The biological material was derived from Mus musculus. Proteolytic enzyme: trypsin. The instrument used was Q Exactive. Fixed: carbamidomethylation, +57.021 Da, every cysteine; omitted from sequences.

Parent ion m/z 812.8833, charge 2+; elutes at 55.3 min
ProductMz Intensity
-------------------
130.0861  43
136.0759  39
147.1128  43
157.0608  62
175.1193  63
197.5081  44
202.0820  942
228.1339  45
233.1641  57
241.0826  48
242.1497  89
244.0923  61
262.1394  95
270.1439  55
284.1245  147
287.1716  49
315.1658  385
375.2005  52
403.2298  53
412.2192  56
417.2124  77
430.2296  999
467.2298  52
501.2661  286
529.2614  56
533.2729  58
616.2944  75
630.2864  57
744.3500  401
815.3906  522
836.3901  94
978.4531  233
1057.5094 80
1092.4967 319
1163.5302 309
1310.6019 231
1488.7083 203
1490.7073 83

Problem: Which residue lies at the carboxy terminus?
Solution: K, lysine.

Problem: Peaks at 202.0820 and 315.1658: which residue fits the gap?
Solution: gap=113.0838; residue=leucine or isoleucine (L/I); residue mass=113.0841

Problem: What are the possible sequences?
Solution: SNLFANYAGADAPADK
Chance of being right: 0.99

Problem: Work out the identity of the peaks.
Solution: {"y1-NH3": 130.0861, "imm Y": 136.0759, "y1": 147.1128, "b2": 202.0820, "NL internal": 228.1339, "GAD internal": 244.0923, "y2": 262.1394, "DAP internal": 284.1245, "a3": 287.1716, "b3": 315.1658, "NLF internal": 375.2005, "y4-H2O": 412.2192, "y4": 430.2296, "y5": 501.2661, "b5": 533.2729, "y6": 616.2944, "b6-NH3": 630.2864, "y8": 744.3500, "y9": 815.3906, "y10": 978.4531, "y11": 1092.4967, "y12": 1163.5302, "y13": 1310.6019}

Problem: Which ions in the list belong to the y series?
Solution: y1, y2, y4, y5, y6, y8, y9, y10, y11, y12 and y13.